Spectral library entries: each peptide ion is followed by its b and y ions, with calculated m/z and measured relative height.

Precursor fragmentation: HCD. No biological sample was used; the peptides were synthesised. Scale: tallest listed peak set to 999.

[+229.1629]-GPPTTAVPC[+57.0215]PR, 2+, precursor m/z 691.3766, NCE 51
pic 175.1190 intensité 457 = y1
pic 272.1717 intensité 442 = y2
pic 287.1917 intensité 999 = b1
pic 384.2444 intensité 328 = b2
pic 451.2317 intensité 29 = y8(2+)
pic 529.2551 intensité 542 = y4
pic 582.3448 intensité 271 = b4
pic 628.3235 intensité 86 = y5
pic 683.3926 intensité 457 = b5
pic 699.3607 intensité 100 = y6
pic 754.4297 intensité 271 = b6
pic 800.4083 intensité 100 = y7
pic 853.4981 intensité 43 = b7
pic 901.4560 intensité 57 = y8
pic 998.5088 intensité 57 = y9

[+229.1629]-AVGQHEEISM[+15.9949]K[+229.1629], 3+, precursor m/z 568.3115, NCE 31
pic 305.6752 intensité 10 = y3(2+)
pic 361.7110 intensité 270 = b5(2+)
pic 362.2173 intensité 90 = y4(2+)
pic 376.2757 intensité 120 = y1
pic 400.2757 intensité 20 = b2
pic 426.2323 intensité 490 = b6(2+)
pic 426.7386 intensité 200 = y5(2+)
pic 457.2972 intensité 30 = b3
pic 490.7536 intensité 999 = b7(2+)
pic 491.2599 intensité 370 = y6(2+)
pic 523.3112 intensité 80 = y2
pic 547.2956 intensité 629 = b8(2+)
pic 559.7893 intensité 70 = y7(2+)
pic 585.3558 intensité 280 = b4
pic 590.8116 intensité 50 = b9(2+)
pic 610.3431 intensité 360 = y3
pic 722.4147 intensité 70 = b5
pic 723.4272 intensité 170 = y4
pic 852.4698 intensité 120 = y5
pic 980.4999 intensité 20 = b7
pic 981.5124 intensité 50 = y6

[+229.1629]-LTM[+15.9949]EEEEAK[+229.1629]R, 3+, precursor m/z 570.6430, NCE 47
pic 175.1190 intensité 999 = y1
pic 302.2106 intensité 280 = y3(2+)
pic 343.2543 intensité 450 = b1
pic 366.7319 intensité 350 = y4(2+)
pic 431.2532 intensité 300 = y5(2+)
pic 444.3019 intensité 400 = b2
pic 495.7745 intensité 190 = y6(2+)
pic 560.2958 intensité 160 = y7(2+)
pic 603.4139 intensité 100 = y3
pic 732.4565 intensité 60 = y4
pic 1119.5844 intensité 50 = y7

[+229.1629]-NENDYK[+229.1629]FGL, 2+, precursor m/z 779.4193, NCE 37
pic 344.2131 intensité 330 = b1
pic 473.2557 intensité 280 = b2
pic 587.2986 intensité 150 = b3
pic 611.8270 intensité 400 = b6(2+)
pic 685.3613 intensité 150 = b7(2+)
pic 693.4497 intensité 230 = y4
pic 702.3256 intensité 999 = b4
pic 713.8720 intensité 150 = b8(2+)
pic 856.5130 intensité 430 = y5
pic 865.3889 intensité 230 = b5
pic 971.5400 intensité 70 = y6
pic 1085.5829 intensité 100 = y7
pic 1214.6255 intensité 100 = y8

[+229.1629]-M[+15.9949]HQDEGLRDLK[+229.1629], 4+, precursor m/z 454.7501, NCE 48
pic 257.6359 intensité 70 = b2(2+)
pic 321.6652 intensité 40 = b3(2+)
pic 376.2757 intensité 999 = y1
pic 377.2056 intensité 430 = b1
pic 379.1786 intensité 50 = b4(2+)
pic 380.7476 intensité 80 = y4(2+)
pic 437.2896 intensité 60 = y5(2+)
pic 443.7000 intensité 10 = b5(2+)
pic 465.8003 intensité 380 = y6(2+)
pic 472.2107 intensité 10 = b6(2+)
pic 489.3598 intensité 500 = y2
pic 514.2645 intensité 110 = b2
pic 530.3217 intensité 350 = y7(2+)
pic 587.8351 intensité 130 = y8(2+)
pic 604.3867 intensité 300 = y3
pic 651.8644 intensité 60 = y9(2+)

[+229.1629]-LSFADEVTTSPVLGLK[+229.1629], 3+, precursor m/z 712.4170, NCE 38
pic 343.2543 intensité 999 = b1
pic 376.2757 intensité 70 = y1
pic 428.2969 intensité 10 = y6(2+)
pic 489.3598 intensité 30 = y2
pic 546.3813 intensité 120 = y3
pic 577.3547 intensité 10 = b3
pic 648.3918 intensité 30 = b4
pic 659.4653 intensité 70 = y4
pic 758.5338 intensité 10 = y5
pic 763.4188 intensité 60 = b5
pic 855.5865 intensité 80 = y6
pic 892.4614 intensité 120 = b6
pic 942.6185 intensité 10 = y7
pic 991.5298 intensité 30 = b7
pic 1092.5775 intensité 10 = b8